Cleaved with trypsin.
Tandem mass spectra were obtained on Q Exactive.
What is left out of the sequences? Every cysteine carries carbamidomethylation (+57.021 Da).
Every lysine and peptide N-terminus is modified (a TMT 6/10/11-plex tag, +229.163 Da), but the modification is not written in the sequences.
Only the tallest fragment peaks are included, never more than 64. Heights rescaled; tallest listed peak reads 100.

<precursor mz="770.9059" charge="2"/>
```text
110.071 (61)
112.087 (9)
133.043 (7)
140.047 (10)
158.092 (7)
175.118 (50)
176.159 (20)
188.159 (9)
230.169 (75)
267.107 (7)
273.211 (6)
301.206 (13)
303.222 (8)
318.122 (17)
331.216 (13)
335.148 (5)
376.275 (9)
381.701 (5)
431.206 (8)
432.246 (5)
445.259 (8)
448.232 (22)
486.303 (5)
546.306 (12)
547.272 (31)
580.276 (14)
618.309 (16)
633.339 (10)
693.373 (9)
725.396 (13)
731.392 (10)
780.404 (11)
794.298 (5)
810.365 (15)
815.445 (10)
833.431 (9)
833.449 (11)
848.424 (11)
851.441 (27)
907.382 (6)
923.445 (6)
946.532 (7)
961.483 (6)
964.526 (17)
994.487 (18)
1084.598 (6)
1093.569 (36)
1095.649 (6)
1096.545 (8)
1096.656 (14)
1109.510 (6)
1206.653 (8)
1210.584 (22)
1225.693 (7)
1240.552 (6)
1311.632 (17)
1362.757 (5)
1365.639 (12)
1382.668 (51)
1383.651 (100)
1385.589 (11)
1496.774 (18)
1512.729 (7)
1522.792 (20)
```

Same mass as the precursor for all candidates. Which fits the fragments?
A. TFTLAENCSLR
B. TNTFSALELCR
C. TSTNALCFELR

Answer B: TNTFSALELCR.

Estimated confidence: 99%
Assignments:
230.169: intact tag
175.118: y1+
1093.569: b8+
851.441: b6+
448.232: y3+
1210.584: y10+
318.122: y2-NH3+
964.526: b7+
331.216: b1+
546.306: b3+
848.424: y7+
780.404: b5+
833.431: b6-H2O+
693.373: b4+
112.087: imm(R-NH3)
1206.653: b9+
445.259: b2+
303.222: a1+
1096.545: y9+
431.206: y3-NH3+
158.092: y1-NH3+
133.043: imm(C(cam))
335.148: y2+